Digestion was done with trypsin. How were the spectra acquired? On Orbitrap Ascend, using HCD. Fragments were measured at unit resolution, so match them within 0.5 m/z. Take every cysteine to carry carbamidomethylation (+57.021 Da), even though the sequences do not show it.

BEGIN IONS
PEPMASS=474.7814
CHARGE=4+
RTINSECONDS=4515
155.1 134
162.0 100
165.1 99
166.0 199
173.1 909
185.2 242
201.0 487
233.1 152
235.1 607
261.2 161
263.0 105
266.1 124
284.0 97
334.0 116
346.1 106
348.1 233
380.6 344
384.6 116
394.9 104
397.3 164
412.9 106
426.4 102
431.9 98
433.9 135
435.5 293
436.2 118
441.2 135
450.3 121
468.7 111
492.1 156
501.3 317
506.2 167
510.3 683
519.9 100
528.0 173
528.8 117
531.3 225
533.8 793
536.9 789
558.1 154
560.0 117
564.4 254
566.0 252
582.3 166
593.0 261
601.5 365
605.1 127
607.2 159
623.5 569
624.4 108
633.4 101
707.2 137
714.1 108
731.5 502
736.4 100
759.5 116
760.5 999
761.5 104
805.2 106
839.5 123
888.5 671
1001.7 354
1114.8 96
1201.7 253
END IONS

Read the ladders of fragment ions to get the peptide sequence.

The precursor ion (m/z 474.7814, charge 4+) has a neutral mass of 1895.096 Da.

y fragments, read from the C-terminus, starting with one water and one proton (19.018):
y? 185.2: +166.2 = an unresolved gap
y? 284.0: +98.8 = V
y? 397.3: +113.3 = L/I
y? 510.3: +113.0 = L/I
y? 623.5: +113.2 = L/I
y? 760.5: +137.0 = H
y? 888.5: +128.0 = K/Q
y? 1001.7: +113.2 = L/I
y? 1114.8: +113.1 = L/I
y? 1201.7: +86.9 = S
Gap from the last y ion to MH+: 694.4 = an unresolved gap

b-ion series, N-terminus onward, starting at 1.007 (a proton):
b2 201.0: +200.0 = maybe A + E, or L/I + S, or T + V; order not shown
b? 582.3: +381.3 = an unresolved gap

Across the two ladders, b 582.3 to the complement of y 1201.7: 113.1 = L/I

From these steps alone: <gap 200.0><gap 381.3>LSLL(K/Q)HLLLV<gap 166.2>. L stands for leucine or isoleucine, which have the same mass.

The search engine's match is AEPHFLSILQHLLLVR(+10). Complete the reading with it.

AE accounts for the 200.0 gap (calc. 200.080).
PHF accounts for the 381.3 gap (calc. 381.180).
R(+10) accounts for the 166.2 gap (calc. 166.109).
Its calculated mass is 1895.102 Da, and the precursor gives 1895.096.

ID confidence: very high, 99%
Fragment ions: 173.1 -> a2 | 185.2 -> y1 | 201.0 -> b2 | 266.1 -> y2-H2O | 284.0 -> y2 | 348.1 -> b6^2+ | 380.6 -> y6^2+ | 397.3 -> y3 | 501.3 -> y8^2+ | 510.3 -> y4 | 533.8 -> y13^3+ | 558.1 -> y9^2+ | 582.3 -> b5 | 601.5 -> y10^2+ | 623.5 -> y5 | 624.4 -> y5 isotope | 731.5 -> y12^2+ | 760.5 -> y6 | 761.5 -> y6 isotope | 888.5 -> y7 | 1001.7 -> y8 | 1114.8 -> y9 | 1201.7 -> y10